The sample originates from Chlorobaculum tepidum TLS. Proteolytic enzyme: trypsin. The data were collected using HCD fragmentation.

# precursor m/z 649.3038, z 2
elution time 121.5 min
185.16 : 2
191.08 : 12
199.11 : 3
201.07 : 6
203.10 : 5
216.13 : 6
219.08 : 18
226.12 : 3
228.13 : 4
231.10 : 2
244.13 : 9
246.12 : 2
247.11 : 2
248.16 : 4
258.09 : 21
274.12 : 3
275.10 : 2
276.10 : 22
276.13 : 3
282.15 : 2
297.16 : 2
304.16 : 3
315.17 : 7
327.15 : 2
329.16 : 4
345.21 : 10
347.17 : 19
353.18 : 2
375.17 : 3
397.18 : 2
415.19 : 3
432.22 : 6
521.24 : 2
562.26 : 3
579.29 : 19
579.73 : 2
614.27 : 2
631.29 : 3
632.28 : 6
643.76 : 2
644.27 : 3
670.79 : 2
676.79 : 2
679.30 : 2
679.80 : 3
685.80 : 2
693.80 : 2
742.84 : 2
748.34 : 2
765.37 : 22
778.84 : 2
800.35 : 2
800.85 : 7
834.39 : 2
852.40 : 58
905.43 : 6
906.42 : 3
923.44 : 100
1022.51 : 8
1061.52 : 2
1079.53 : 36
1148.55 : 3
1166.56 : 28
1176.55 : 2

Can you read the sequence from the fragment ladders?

With a charge of 2+, the precursor at m/z 649.3038 amounts to 1296.593 Da as a neutral molecule.

For the y series, read from the C-terminus and start from water plus a proton (19.018):
y2 304.16: +285.14 = a gap (could be E + R, or V + W, in either order)
y3 432.22: +128.06 = Q
y4 579.29: +147.07 = F
y5 765.37: +186.08 = W
y6 852.40: +87.03 = S
y7 923.44: +71.04 = A
y8 1022.51: +99.07 = V
y9 1079.53: +57.02 = G
y10 1166.56: +87.03 = S
The gap from the last y ion to the whole peptide (MH+) is 131.04, which corresponds to M

Beginning at a proton (1.007), read the b ions from the N-terminus:
b2 219.08: +218.07 = a gap (could be A + M(+15.99), or M + S, in either order)
b3 276.10: +57.02 = G
b4 375.17: +99.07 = V

Reading, N- to C-terminus: MSGVASWFQ[gap 285.14] (unresolved stretches are given as masses).

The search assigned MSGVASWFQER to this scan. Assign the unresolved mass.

Gap 285.14 -> ER (285.144)
Calculated mass 1296.592 Da; observed 1296.593 Da.

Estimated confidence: 0.99
What each peak is: [(191.08, "a2"), (201.07, "b2-18"), (219.08, "b2"), (226.12, "int. SGV-18"), (228.13, "int. GVA"), (244.13, "int. SGV"), (246.12, "int. SW-28"), (258.09, "b3-18"), (274.12, "int. SW"), (276.10, "b3"), (276.13, "int. FQ"), (304.16, "y2"), (315.17, "int. SGVA"), (347.17, "a4"), (375.17, "b4"), (415.19, "y3-17"), (432.22, "y3"), (562.26, "y4-17"), (579.29, "y4"), (748.34, "y5-17"), (765.37, "y5"), (834.39, "y6-18"), (852.40, "y6"), (905.43, "y7-18"), (906.42, "y7-17"), (923.44, "y7"), (1022.51, "y8"), (1061.52, "y9-18"), (1079.53, "y9"), (1148.55, "y10-18"), (1166.56, "y10")]